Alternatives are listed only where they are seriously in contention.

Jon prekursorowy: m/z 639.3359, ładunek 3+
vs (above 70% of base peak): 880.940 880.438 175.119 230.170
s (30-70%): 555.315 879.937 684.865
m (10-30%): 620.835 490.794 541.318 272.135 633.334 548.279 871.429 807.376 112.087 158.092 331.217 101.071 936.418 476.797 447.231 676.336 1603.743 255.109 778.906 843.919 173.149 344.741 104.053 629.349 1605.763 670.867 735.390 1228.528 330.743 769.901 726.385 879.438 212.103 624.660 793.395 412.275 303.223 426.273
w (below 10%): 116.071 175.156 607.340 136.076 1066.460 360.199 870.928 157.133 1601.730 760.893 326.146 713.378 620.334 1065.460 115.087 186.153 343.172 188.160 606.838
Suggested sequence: [TMT6plex]-TK[TMT6plex]YEEMQTSANR
Estimated probability: 99%
Theoretical neutral mass: 1914.9875 Da
Precursor mass error: -0.9 ppm
Cleavages seen: 10 of 11
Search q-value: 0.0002
Protein: Keratin 8 (krt8, I3JRI8)
Protein positions: 305-316
Organism: Oreochromis niloticus
Order not fixed by the main ion series: A10-N11
Identified fragments:
175.119 y1
360.199 y3
447.231 y4
548.279 y5
676.336 y6
807.376 y7
936.418 y8
1065.460 y9
1228.528 y10
793.395 y11(2+)
331.217 b1
344.741 b2(2+)
426.273 b3(2+)
490.794 b4(2+)
555.315 b5(2+)
620.835 b6(2+)
684.865 b7(2+)
735.390 b8(2+)
778.906 b9(2+)
158.092 y1-NH3
272.135 y2-NH3
343.172 y3-NH3
726.385 b8-H2O(2+)
769.901 b9-H2O(2+)
303.223 a1
633.334 prec-H2O(3+)
101.071 immonium Q
104.053 immonium M
112.087 immonium R-NH3
136.076 immonium Y
230.170 intact tag
1066.460 y9+i

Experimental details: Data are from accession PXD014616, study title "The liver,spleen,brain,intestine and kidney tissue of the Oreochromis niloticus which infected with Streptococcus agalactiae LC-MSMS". Taxonomy: Oreochromis niloticus niloticus. Proteins were subjected to digestion with trypsin. Mass spectrometer Q Exactive, fragmentation HCD.